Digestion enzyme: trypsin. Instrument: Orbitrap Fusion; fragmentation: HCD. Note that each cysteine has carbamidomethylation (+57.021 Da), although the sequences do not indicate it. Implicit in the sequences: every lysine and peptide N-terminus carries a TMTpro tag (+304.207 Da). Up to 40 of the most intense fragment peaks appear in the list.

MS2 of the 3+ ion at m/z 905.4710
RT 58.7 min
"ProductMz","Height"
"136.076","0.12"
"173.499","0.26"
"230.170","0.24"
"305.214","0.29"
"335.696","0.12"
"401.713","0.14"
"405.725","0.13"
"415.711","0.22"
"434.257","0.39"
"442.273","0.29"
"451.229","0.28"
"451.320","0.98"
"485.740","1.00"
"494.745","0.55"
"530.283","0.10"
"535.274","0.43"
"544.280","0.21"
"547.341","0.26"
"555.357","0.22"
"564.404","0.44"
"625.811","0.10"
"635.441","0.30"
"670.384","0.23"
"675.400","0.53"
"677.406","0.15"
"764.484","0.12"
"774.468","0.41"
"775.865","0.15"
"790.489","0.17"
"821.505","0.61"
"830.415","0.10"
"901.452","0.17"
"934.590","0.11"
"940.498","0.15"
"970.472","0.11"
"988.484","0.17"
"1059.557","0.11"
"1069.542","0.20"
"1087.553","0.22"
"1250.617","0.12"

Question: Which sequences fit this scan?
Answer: HIDCASVYGNETEIGEALK - 99%

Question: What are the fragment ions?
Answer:
| m/z | ion |
|---|---|
| 451.320 | y1 |
| 564.404 | y2 |
| 635.441 | y3 |
| 764.484 | y4 |
| 821.505 | y5 |
| 934.590 | y6 |
| 442.273 | b1 |
| 555.357 | b2 |
| 670.384 | b3 |
| 335.696 | b3++ |
| 830.415 | b4 |
| 415.711 | b4++ |
| 901.452 | b5 |
| 451.229 | b5++ |
| 988.484 | b6 |
| 494.745 | b6++ |
| 1087.553 | b7 |
| 544.280 | b7++ |
| 1250.617 | b8 |
| 625.811 | b8++ |
| 775.865 | b11++ |
| 970.472 | b6-H2O |
| 485.740 | b6-H2O++ |
| 1069.542 | b7-H2O |
| 535.274 | b7-H2O++ |
| 1059.557 | a7 |
| 136.076 | immonium Y |
| 305.214 | cleaved tag |

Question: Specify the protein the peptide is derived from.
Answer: Aldo-keto reductase family 1 member A1 (Akr1a1, P51635), residues 43 to 61.

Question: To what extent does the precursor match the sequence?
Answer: m/z calculated: 905.4699. Resulting error: +1.2 ppm.

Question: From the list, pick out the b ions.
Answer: b1, b2, b3, b4, b5, b6, b7, b8 and b11.

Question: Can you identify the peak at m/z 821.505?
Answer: For m/z 821.505, the assignment is y5: the last 5 residues (GEALK), charge 1+.